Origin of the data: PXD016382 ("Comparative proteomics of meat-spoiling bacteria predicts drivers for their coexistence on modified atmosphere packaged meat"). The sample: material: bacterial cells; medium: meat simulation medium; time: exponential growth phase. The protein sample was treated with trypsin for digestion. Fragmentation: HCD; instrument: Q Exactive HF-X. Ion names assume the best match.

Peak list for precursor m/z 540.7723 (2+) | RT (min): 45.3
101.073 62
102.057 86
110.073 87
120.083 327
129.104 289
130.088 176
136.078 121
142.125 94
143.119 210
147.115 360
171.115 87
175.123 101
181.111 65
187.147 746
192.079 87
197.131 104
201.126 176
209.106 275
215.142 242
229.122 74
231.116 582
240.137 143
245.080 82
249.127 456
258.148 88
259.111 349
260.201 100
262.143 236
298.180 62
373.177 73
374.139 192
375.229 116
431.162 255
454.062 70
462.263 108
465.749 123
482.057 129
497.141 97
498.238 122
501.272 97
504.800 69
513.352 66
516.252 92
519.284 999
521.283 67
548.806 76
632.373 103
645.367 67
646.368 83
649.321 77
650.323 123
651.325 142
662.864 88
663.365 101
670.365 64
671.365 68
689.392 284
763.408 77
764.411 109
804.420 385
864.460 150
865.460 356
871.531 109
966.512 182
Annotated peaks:
147.115  y1
262.143  y2
375.229  y3
462.263  y4
519.284  y5
632.373  y6
689.392  y7
804.420  y8
129.104  y1-H2O
130.088  y1-NH3
501.272  y5-H2O
259.111  b2-H2O
374.139  b3-H2O
431.162  b4-H2O
102.057  a1
249.127  a2
143.119  int. GI-CO
171.115  int. GI
201.126  int. SL
229.122  int. LD
240.137  int. IGS-H2O
258.148  int. IGS
373.177  int. GSLD
120.083  immonium F
Rank 1: EFDGIGSLDK
Estimated confidence: confident
Mods: none
Molecular formula: C47H73N11O18
Theoretical neutral mass: 1079.5135 Da
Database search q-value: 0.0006
Order taken from the database: E1-F2